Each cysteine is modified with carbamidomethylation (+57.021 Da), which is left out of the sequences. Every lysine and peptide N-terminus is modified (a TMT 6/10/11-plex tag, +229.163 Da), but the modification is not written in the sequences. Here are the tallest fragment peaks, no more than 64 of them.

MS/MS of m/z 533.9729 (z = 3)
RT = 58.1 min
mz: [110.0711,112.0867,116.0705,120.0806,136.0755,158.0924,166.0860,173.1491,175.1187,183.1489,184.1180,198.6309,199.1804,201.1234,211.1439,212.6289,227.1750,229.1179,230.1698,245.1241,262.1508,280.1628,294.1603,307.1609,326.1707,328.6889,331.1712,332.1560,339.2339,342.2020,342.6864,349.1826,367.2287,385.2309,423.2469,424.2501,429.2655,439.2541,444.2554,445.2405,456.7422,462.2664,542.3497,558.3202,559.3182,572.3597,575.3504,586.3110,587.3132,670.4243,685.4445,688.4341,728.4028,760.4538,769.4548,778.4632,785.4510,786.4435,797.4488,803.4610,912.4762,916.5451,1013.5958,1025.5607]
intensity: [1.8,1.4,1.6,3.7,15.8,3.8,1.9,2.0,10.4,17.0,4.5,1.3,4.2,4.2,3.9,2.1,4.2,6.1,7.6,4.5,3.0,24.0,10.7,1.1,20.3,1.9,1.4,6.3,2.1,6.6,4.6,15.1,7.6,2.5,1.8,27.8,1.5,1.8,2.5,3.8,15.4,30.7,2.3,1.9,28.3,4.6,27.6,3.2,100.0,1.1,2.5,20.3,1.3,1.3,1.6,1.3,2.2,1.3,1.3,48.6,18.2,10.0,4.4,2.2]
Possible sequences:
* HGYPIDLLLSSR (99%)
Modified residues: only the fixed ones
Formula: C70[13C]4H119N18[15N]O20
Theoretical neutral mass: 1598.8983 Da
Mass error: -0.9 ppm
Explained intensity: 89%
Backbone bonds with an ion: 11 of 11
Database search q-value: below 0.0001
Protein match: Flavin-containing monooxygenase 5 (Fmo5, P97872)
Position in protein: 228-239
Taxon: Mus musculus
What each peak is: {"Imm-H": 110.0711, "Imm-R-NH3": 112.0867, "Imm-Y": 136.0755, "y1-NH3": 158.0924, "y1": 175.1187, "internal-PI-CO": 183.1489, "b1 2+": 184.1180, "internal-LL-CO": 199.1804, "internal-LS": 201.1234, "internal-PI": 211.1439, "b2 2+": 212.6289, "internal-LL": 227.1750, "internal-ID": 229.1179, "cleaved tag": 230.1698, "y2-NH3": 245.1241, "y2": 262.1508, "b3 2+": 294.1603, "internal-PID": 326.1707, "y3-H2O": 331.1712, "y3-NH3": 332.1560, "a1": 339.2339, "internal-IDL": 342.2020, "b4 2+": 342.6864, "y3": 349.1826, "b1": 367.2287, "b2": 424.2501, "internal-PIDL": 439.2541, "y4-H2O": 444.2554, "y4-NH3": 445.2405, "b6 2+": 456.7422, "y4": 462.2664, "y5-NH3": 558.3202, "a3": 559.3182, "y5": 575.3504, "b3": 587.3132, "y6-H2O": 670.4243, "y6": 688.4341, "a5": 769.4548, "y7-H2O": 785.4510, "b5": 797.4488, "y7": 803.4610, "b6": 912.4762, "y8": 916.5451, "y9": 1013.5958, "b7": 1025.5607}

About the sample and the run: The sample was sourced from Mus musculus. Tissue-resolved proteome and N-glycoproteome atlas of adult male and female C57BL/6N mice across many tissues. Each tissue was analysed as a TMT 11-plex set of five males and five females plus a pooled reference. Experimental condition: strain: C57BL/6N; sex: male and female mixed in TMT set. Proteins were cut into peptides with trypsin. Measured on Orbitrap Exploris 240 (HCD).